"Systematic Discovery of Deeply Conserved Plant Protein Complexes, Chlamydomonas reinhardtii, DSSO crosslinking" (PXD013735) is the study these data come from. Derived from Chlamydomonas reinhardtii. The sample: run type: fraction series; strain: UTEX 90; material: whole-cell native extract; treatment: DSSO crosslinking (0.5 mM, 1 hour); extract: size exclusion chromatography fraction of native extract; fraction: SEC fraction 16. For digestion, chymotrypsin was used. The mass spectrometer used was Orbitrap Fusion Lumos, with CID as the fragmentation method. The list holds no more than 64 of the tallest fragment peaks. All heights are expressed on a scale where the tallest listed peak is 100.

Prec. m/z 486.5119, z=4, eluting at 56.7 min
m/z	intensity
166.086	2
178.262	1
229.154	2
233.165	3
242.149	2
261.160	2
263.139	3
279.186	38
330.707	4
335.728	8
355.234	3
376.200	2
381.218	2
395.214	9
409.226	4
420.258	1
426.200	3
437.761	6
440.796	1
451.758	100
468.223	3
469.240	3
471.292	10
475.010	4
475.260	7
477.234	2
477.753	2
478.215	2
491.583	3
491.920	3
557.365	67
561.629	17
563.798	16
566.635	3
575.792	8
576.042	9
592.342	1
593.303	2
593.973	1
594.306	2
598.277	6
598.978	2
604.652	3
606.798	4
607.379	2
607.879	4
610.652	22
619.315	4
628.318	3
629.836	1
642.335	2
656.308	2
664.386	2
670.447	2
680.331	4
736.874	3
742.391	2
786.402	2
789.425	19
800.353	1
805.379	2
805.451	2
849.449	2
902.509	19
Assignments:
233.165  a2
261.160  b2
376.200  y9^3+
409.226  b7^2+
471.292  y4
491.583  b12^3+
491.920  b12^3+ iso1
561.629  y14^3+
563.798  y9^2+
566.635  b14^3+
604.652  b15^3+
610.652  y15^3+
619.315  y10-18^2+
628.318  y10^2+
656.308  int PKWED
736.874  b12^2+
849.449  b14^2+
Sequence: LFKEGIEPKWEDPKNL, high, 90%
Modifications: none; Molecular formula: C91H139N21O26; Monoisotopic mass: 1942.0200 Da; Precursor mass error: -0.8 ppm; Bond coverage: 7 of 15; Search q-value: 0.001; From protein: eIF-4F 25 kDa subunit (CHLRE_03g199900v5, A8IXR5); Protein's organism: Chlamydomonas reinhardtii; Measured neutral mass: 1942.018 Da